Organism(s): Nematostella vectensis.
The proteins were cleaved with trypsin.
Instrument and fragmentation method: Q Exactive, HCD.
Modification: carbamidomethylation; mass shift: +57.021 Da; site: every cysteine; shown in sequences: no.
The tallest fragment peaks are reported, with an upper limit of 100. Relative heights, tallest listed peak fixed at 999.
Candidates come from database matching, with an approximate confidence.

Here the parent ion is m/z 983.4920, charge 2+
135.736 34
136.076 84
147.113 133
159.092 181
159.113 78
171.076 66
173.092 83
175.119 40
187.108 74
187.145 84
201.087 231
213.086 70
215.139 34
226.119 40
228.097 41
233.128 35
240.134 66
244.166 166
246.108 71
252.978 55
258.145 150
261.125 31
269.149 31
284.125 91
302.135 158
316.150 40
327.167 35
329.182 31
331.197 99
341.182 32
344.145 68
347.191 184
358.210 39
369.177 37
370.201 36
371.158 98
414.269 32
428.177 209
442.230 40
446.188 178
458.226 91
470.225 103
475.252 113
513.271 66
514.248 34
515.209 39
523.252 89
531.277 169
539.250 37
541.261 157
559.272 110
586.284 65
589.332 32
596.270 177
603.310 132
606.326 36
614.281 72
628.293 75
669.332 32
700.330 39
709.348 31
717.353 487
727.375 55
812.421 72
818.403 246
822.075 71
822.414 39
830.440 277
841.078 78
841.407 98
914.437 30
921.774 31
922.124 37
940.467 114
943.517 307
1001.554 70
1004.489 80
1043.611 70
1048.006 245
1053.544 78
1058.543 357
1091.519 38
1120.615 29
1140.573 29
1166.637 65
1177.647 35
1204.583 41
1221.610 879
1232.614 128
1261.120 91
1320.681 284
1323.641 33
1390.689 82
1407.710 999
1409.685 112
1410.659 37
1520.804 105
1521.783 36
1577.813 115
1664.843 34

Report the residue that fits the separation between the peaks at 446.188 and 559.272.
Observed 113.084, residue mass 113.084, matched to leucine or isoleucine (L/I).

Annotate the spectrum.
y(1) = 147.113, y(3) = 347.191, y(4) = 475.252, y(5) = 603.310, y(6) = 717.353, y(7) = 830.440, y(8) = 943.517, y(9) = 1058.543, y(10) = 1221.610, y(11) = 1320.681, y(12) = 1407.710, y(13) = 1520.804, y(14) = 1577.813, y(15) = 1664.843, b(2) = 201.087, b(3) = 302.135, b(5) = 446.188, b(6) = 559.272, y(2)-H2O = 258.145, y(3)-H2O = 329.182, y(4)-NH3 = 458.226, y(5)-NH3 = 586.284, y(6)-NH3 = 700.330, y(7)-H2O = 812.421, y(10)-NH3 = 1204.583, y(12)-NH3 = 1390.689, b(3)-H2O = 284.125, b(4)-H2O = 371.158, b(5)-H2O = 428.177, b(6)-H2O = 541.261, b(7)-H2O = 628.293, a(2) = 173.092, a(6) = 531.277, internal-SV-CO = 159.113, internal-SV = 187.108, internal-TSG-H2O = 228.097, internal-TSG = 246.108, imm. Y = 136.076

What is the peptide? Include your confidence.
  AETSGISVYDLLNQQAEK: confident

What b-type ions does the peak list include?
b2, b3, b5 and b6.

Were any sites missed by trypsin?
There are none.

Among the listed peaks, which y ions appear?
y1, y3, y4, y5, y6, y7, y8, y9, y10, y11, y12, y13, y14 and y15.